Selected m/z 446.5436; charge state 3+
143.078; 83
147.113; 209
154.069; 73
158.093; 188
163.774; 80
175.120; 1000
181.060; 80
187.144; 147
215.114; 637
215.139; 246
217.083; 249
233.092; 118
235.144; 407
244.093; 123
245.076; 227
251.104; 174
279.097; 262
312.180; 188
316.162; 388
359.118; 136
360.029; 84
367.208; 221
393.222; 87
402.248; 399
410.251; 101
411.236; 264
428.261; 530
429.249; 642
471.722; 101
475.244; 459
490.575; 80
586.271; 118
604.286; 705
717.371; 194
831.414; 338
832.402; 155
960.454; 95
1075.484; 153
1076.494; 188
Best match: VYDENIEYHR
Confidence: 99%
Mass error: +3.1 ppm; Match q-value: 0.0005
Peak assignments: 175.120 is y1; 312.180 is y2; 475.244 is y3; 604.286 is y4; 717.371 is y5; 831.414 is y6; 960.454 is y7; 1075.484 is y8; 158.093 is y1-NH3; 586.271 is y4-H2O; 471.722 is y7-H2O(2+); 235.144 is a2; 359.118 is internal DEN; 1076.494 is y8 M+1

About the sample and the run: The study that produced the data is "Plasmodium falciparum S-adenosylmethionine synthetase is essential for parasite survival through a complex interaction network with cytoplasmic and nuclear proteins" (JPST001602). enzyme=trypsin. Fragmentation type: HCD.